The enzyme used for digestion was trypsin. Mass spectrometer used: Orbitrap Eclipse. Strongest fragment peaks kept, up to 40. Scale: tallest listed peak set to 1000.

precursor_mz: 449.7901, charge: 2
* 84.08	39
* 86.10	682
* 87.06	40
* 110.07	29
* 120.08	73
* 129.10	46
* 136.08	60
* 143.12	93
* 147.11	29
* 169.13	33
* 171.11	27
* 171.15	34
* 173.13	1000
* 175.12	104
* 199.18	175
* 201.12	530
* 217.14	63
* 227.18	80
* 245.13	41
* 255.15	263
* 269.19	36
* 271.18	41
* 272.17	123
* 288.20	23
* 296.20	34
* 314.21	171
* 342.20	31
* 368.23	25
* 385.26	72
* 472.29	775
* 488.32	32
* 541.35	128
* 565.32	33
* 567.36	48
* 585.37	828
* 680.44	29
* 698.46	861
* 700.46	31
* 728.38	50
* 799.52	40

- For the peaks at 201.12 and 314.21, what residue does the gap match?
  The gap equals 113.09 and corresponds to leucine or isoleucine (L/I), which has a residue mass of 113.08.

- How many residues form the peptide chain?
  8 residues in total.

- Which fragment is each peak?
  175.12: y1 +R | 272.17: y2 +P | 385.26: y3 +L | 472.29: y4 +S | 585.37: y5 +L | 698.46: y6 +L | 201.12: b2 +SL | 314.21: b3 +L | 255.15: y2-17 | 368.23: y3-17 | 567.36: y5-18 | 680.44: y6-18 | 296.20: b3-18 | 173.13: a2 | 199.18: internal-LL-28 | 227.18: internal-LL | 86.10: imm(L/I)

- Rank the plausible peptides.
  SLLLSLPR (prob. 0.99)

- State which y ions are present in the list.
  y1, y2, y3, y4, y5 and y6.

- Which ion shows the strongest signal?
  Identity of m/z 173.13: a2 - the first 2 residues (SL), charge 1+, minus CO.

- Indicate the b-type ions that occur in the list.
  b2 and b3.